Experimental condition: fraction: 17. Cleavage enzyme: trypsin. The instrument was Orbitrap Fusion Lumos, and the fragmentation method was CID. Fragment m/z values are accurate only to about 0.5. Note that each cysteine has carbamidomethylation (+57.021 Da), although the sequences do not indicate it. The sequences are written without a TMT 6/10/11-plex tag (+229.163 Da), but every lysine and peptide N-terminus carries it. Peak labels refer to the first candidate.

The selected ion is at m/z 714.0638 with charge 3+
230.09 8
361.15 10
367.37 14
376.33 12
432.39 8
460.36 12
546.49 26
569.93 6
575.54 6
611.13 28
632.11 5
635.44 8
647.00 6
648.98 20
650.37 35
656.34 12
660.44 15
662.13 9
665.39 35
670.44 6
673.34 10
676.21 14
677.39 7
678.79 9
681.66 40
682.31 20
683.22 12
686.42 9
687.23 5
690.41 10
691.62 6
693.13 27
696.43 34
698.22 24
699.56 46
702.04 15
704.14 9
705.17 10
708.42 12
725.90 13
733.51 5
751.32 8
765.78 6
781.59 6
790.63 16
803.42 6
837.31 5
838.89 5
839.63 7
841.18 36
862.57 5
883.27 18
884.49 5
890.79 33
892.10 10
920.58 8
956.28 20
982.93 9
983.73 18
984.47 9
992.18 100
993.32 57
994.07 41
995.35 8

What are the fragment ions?
376.33 y1 +K; 733.51 y2 +K; 367.37 y2 2+; 862.57 y3 +E; 546.49 y5 2+ +TQ; 611.13 y6 2+ +E; 725.90 y8 2+ +TE; 790.63 y9 2+ +E; 841.18 y10 2+ +T; 890.79 y11 2+ +V; 361.15 b1 +M; 460.36 b2 +V; 690.41 b4 +TE; 920.58 b6 +TE; 883.27 b11 2+; 781.59 y9-H2O 2+; 708.42 parent-H2O 3+

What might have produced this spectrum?
MVTETEETQEKK
P(correct): 99%

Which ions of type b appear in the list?
b1, b2, b4, b6 and b11.

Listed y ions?
y1, y2, y3, y5, y6, y8, y9, y10 and y11.

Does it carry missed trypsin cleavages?
1, on the C-terminal side of K11.